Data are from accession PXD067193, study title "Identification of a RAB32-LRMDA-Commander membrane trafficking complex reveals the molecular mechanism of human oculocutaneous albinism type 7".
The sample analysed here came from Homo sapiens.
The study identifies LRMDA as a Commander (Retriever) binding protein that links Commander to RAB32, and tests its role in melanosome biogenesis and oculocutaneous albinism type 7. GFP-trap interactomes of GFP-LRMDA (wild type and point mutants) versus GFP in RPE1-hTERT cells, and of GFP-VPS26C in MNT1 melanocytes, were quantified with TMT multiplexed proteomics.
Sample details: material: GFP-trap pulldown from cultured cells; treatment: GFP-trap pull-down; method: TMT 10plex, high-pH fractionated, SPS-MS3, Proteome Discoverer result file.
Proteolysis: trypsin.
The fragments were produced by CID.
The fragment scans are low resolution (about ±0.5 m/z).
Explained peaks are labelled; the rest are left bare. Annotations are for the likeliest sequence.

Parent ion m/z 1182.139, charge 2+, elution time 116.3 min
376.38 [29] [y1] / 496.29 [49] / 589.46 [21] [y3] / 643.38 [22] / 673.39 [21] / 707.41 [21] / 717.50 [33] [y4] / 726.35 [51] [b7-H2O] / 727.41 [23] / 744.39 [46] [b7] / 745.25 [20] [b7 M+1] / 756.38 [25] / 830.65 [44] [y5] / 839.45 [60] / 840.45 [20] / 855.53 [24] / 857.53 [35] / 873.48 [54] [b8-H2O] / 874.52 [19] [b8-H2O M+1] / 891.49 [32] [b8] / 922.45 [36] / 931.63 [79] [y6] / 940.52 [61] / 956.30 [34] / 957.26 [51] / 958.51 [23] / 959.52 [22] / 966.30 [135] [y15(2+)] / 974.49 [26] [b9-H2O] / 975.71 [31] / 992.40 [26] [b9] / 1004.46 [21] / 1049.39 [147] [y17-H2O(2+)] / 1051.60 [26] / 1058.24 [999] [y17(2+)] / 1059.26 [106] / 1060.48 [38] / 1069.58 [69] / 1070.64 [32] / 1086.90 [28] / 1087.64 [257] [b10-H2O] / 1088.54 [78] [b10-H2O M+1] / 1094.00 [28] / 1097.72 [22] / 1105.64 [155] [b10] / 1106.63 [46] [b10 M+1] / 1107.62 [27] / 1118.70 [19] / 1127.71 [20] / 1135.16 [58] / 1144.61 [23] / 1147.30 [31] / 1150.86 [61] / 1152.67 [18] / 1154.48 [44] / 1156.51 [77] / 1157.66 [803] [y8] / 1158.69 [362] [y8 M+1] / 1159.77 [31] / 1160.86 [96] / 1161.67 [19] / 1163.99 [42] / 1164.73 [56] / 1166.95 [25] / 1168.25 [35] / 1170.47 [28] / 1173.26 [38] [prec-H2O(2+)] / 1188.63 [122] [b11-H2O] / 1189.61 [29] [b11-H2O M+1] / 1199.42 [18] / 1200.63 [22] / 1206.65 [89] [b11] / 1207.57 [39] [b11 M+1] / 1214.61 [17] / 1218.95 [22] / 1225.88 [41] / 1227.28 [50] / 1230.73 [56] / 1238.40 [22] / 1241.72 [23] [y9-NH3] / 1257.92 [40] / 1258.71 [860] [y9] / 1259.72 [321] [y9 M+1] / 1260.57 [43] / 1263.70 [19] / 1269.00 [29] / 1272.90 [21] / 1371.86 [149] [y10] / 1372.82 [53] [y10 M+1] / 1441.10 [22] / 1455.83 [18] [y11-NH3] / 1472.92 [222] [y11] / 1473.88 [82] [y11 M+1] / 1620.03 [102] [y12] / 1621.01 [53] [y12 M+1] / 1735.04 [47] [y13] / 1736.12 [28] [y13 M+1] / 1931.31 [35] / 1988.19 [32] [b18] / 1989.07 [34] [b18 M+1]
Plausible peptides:
- FTPSPVDFTITPETLQNVK(+229.16), probability 0.99
Elemental formula: C106[13C]4H172N23[15N]O33
Theoretical neutral mass: 2362.2623 Da
Intensity explained: 74%
Bonds covered: 13 of 18
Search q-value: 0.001
Protein match: Vacuolar protein sorting-associated protein 26C (VPS26C, O14972)
Protein positions: 150-168
Neutral mass: 2362.263 Da
Order not fixed by the main ion series: F1-T2, P3-S4, P5-V6, P12-E13, N17-V18